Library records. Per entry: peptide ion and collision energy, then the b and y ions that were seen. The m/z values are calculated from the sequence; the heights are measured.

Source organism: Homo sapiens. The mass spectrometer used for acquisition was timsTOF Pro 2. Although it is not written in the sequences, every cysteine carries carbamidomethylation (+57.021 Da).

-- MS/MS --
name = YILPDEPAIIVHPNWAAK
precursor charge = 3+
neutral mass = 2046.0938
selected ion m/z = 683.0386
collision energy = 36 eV
218.150 <106> <y2>
277.155 <610> <b2>
289.187 <124> <y3>
390.239 <250> <b3>
412.214 <156> <y7^2+>
475.266 <130> <y4>
487.292 <125> <b4>
518.290 <131> <y9^2+>
574.832 <229> <y10^2+>
589.309 <289> <y5>
602.318 <118> <b5>
610.351 <146> <y11^2+>
658.877 <679> <y12^2+>
686.362 <565> <y6>
723.399 <346> <y13^2+>
729.903 <158> <b13^2+>
731.361 <24> <b6>
780.912 <169> <y14^2+>
823.421 <604> <y7>
828.414 <17> <b7>
829.438 <999> <y15^2+>
879.964 <55> <b15^2+>
885.981 <246> <y16^2+>
899.451 <94> <b8>
922.489 <293> <y8>
942.523 <124> <y17^2+>
1035.573 <304> <y9>
1148.657 <77> <y10>
1219.695 <82> <y11>
1224.688 <124> <b11>
1316.747 <103> <y12>

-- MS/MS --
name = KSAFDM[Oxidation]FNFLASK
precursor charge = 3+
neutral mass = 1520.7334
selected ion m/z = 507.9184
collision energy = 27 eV
234.145 <401> <y2>
305.182 <543> <y3>
348.655 <999> <b6^2+>
418.266 <394> <y4>
434.240 <554> <b4>
487.244 <569> <y8^2+>
549.267 <638> <b5>
552.745 <569> <b9^2+>
565.334 <565> <y5>
679.377 <438> <y6>
696.302 <791> <b6>
697.326 <376> <y12^2+>
826.446 <427> <y7>
843.371 <379> <b7>
957.413 <128> <b8>

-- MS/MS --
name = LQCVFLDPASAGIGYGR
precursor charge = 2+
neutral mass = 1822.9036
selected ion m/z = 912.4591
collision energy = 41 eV
402.181 <437> <b3>
452.225 <481> <y4>
501.249 <374> <b4>
565.309 <321> <y5>
622.331 <296> <y6>
648.317 <999> <b5>
693.368 <498> <y7>
761.401 <205> <b6>
780.400 <310> <y8>
851.437 <163> <y9>
876.428 <302> <b7>
948.490 <205> <y10>
1063.517 <382> <y11>
1176.601 <163> <y12>
1202.587 <327> <b11>
1323.669 <213> <y13>
1372.693 <263> <b13>
1422.738 <324> <y14>
1582.768 <224> <y15>

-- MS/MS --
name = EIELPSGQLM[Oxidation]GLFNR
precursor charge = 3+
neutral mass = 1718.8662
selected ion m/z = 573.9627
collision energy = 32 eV
243.134 <999> <b2>
303.672 <786> <y5^2+>
436.230 <532> <y3>
549.314 <791> <y4>
606.336 <490> <y5>
618.314 <684> <y11^2+>
753.371 <527> <y6>
1138.567 <254> <y10>
1235.620 <46> <y11>

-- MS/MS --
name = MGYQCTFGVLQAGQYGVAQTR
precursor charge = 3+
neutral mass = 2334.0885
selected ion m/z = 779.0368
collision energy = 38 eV
316.180 <438> <y6^2+>
397.711 <533> <y7^2+>
404.225 <593> <y3>
475.262 <399> <y4>
589.799 <777> <y11^2+>
631.352 <957> <y6>
640.222 <279> <b5>
646.341 <484> <y12^2+>
741.269 <406> <b6>
794.416 <685> <y7>
888.338 <399> <b7>
922.474 <282> <y8>
945.359 <226> <b8>
979.496 <547> <y9>
1044.428 <392> <b9>
1050.533 <999> <y10>
1102.531 <286> <y20^2+>
1157.512 <378> <b10>
1541.688 <307> <b14>

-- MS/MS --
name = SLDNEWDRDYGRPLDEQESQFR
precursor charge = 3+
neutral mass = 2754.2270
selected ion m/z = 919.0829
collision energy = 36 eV
537.278 <458> <y4>
731.358 <593> <y12^2+>
812.889 <724> <y13^2+>
916.914 <529> <b15^2+>
923.422 <322> <y7>
1016.443 <259> <b8>
1038.449 <239> <y8>
1291.065 <999> <b21^2+>

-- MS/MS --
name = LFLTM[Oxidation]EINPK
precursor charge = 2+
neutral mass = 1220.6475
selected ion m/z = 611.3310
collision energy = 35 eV
244.166 <809> <y2>
261.160 <521> <b2>
358.208 <999> <y3>
374.244 <478> <b3>
471.293 <616> <y4>
475.292 <351> <b4>
600.335 <726> <y5>
747.371 <430> <y6>
751.370 <549> <b6>
848.418 <486> <y7>
864.454 <490> <b7>
961.502 <592> <y8>
978.496 <332> <b8>
1108.571 <458> <y9>

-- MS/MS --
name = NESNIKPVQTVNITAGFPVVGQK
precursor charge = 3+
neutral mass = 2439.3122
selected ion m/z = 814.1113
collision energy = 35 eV
244.093 <37> <b2>
331.125 <414> <b3>
332.193 <649> <y3>
445.168 <50> <b4>
451.758 <780> <y9^2+>
502.282 <596> <y10^2+>
505.767 <447> <b9^2+>
556.291 <367> <b10^2+>
558.252 <562> <b5>
605.825 <555> <b11^2+>
615.846 <340> <y12^2+>
627.382 <410> <y6>
662.846 <622> <b12^2+>
686.347 <619> <b6>
719.388 <545> <b13^2+>
769.912 <575> <b14^2+>
774.451 <424> <y7>
805.431 <602> <b15^2+>
831.472 <878> <y8>
833.942 <420> <b16^2+>
882.468 <91> <b8>
902.509 <343> <y9>
907.476 <279> <b17^2+>
942.041 <289> <y18^2+>
1003.557 <999> <y10>
1005.536 <357> <b19^2+>
1010.527 <202> <b9>
1055.071 <750> <b20^2+>
1099.121 <387> <y21^2+>
1111.574 <441> <b10>
1116.641 <518> <y11>
1210.643 <172> <b11>
1230.684 <168> <y12>
1324.686 <320> <b12>
1437.770 <185> <b13>
1609.854 <316> <b15>

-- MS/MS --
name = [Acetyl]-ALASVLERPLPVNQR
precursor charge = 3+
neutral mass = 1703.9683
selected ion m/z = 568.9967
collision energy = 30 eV
303.178 <655> <y2>
417.220 <469> <y3>
554.815 <706> <y9^2+>
611.357 <818> <y10^2+>
613.342 <321> <y5>
660.891 <753> <y11^2+>
704.407 <999> <y12^2+>
726.403 <562> <b7>
739.926 <576> <y13^2+>

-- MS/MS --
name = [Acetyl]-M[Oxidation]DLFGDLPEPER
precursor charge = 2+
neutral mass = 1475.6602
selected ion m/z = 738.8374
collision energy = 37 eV
305.080 <830> <b2>
401.214 <143> <y3>
418.164 <651> <b3>
565.233 <482> <b4>
622.254 <324> <b5>
627.310 <999> <y5>
737.281 <444> <b6>
740.394 <336> <y6>
850.365 <248> <b7>
855.421 <307> <y7>
912.442 <774> <y8>
1059.510 <263> <y9>
1287.622 <532> <y11>

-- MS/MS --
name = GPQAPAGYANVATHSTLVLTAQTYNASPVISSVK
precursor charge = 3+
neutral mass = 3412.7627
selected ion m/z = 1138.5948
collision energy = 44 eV
533.329 <179> <y5>
697.370 <999> <y13^2+>
729.451 <416> <y7>
816.483 <412> <y8>
868.442 <746> <b18^2+>
889.488 <542> <y17^2+>
975.508 <412> <b20^2+>